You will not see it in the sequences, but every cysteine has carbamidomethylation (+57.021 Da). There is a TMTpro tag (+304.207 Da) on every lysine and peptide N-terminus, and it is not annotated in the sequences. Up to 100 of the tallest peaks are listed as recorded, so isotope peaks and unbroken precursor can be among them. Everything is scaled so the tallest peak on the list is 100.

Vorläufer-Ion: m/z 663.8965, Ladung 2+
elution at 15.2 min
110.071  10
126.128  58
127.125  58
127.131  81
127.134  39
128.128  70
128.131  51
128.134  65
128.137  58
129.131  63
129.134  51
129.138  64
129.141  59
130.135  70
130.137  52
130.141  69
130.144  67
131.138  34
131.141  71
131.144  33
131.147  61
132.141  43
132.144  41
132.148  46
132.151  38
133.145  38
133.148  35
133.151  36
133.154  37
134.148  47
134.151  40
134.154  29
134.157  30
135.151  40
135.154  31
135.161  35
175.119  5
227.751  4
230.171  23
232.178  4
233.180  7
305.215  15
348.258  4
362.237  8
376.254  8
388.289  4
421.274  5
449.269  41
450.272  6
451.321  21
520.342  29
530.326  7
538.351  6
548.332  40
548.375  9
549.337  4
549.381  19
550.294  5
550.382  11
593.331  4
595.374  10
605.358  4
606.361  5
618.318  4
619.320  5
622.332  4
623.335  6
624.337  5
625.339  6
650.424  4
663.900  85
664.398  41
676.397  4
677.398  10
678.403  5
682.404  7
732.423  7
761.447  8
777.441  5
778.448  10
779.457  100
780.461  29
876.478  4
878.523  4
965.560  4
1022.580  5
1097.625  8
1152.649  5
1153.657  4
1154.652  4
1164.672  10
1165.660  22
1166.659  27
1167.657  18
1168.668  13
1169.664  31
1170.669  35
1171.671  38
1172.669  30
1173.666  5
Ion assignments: y1 +K at 451.321; y2 +S at 538.351; y3 +G at 595.374; y4 +S at 682.404; y5 +P at 779.457; y6 +V at 878.523; y7 +S at 965.560; b1 +G at 362.237; b2 +S at 449.269; b3 +V at 548.332; b5 +PS at 732.423; b7 +GS at 876.478; y4-H2O at 664.398; y5-H2O at 761.447; b3-H2O at 530.326; a2 at 421.274; a3 at 520.342; parent(2+) at 663.900; whole tag at 305.215; tag reporter at 126.128; tag reporter at 127.125; tag reporter at 127.131; tag reporter at 127.134; tag reporter at 128.128; tag reporter at 128.131; tag reporter at 128.134; tag reporter at 128.137; tag reporter at 129.131; tag reporter at 129.134; tag reporter at 129.138; tag reporter at 129.141; tag reporter at 130.135; tag reporter at 130.137; tag reporter at 130.141; tag reporter at 130.144; tag reporter at 131.138; tag reporter at 131.141; tag reporter at 131.144; tag reporter at 131.147; tag reporter at 132.141; tag reporter at 132.144; tag reporter at 132.148; tag reporter at 132.151; tag reporter at 133.145; tag reporter at 133.148; tag reporter at 133.151; tag reporter at 133.154; tag reporter at 134.148; tag reporter at 134.151; tag reporter at 134.154; tag reporter at 134.157; tag reporter at 135.151; tag reporter at 135.154; tag reporter at 135.161; b2 13C at 450.272; b3 13C at 549.337; y5 13C at 780.461
Peptide call: GSVPSGSK
Confidence: firm, 99%
Not ruled out: nothing close
Mass error: -1.2 ppm
Explained intensity: 83%
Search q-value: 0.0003
Protein's organism: Homo sapiens
Precursor neutral mass: 1325.778 Da

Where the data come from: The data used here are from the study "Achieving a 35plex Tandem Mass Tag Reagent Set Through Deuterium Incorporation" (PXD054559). Source species: Homo sapiens. The proteins had been digested by trypsin. Precursors were fragmented using HCD.